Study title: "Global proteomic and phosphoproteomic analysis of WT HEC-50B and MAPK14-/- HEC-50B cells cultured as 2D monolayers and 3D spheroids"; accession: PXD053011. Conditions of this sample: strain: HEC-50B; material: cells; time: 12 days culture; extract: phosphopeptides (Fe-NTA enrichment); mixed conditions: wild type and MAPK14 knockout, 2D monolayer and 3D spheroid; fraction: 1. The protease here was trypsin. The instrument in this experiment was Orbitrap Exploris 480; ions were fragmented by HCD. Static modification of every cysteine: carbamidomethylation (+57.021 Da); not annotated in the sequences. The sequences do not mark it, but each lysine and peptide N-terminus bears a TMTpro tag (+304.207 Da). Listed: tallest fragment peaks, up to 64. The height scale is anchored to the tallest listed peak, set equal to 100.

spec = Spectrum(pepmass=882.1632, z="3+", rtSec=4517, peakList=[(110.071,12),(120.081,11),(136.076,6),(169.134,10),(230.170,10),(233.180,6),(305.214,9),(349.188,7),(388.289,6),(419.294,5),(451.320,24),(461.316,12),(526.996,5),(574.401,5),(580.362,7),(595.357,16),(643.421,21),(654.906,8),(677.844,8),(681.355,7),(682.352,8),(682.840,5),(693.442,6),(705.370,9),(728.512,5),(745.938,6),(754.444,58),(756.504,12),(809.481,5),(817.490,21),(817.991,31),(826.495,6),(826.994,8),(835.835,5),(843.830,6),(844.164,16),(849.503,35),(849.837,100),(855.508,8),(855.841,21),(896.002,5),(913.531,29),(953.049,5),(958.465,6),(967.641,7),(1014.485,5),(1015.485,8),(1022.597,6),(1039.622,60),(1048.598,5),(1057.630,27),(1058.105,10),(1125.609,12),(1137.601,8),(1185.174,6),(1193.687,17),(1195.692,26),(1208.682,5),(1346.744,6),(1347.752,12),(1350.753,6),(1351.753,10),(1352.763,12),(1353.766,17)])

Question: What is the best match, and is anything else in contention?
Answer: RLS(ph)LPADIRIPDGYLEK
Match probability: 99%

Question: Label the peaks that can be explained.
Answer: 451.320 y1, 580.362 y2, 693.442 y3, 913.531 y5, 1125.609 y7, 754.444 y10^2, 896.002 y13^2, 461.316 b1, 574.401 b2, 1137.601 b7, 745.938 y10-NH3^2, 643.421 b3-H3PO4, 756.504 b4-H3PO4, 1039.622 b7-H3PO4, 654.906 b9-H3PO4^2, 817.490 b12-H3PO4^2, 1048.598 b16-H3PO4^2, 849.503 p-H3PO4^3, 136.076 imm(Y), 305.214 tag ion, 817.991 b12-H3PO4^2 isotope, 849.837 p-H3PO4^3 isotope

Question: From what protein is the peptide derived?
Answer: Cyclin-dependent kinase 17 (CDK17, Q00537), residues 144 to 160.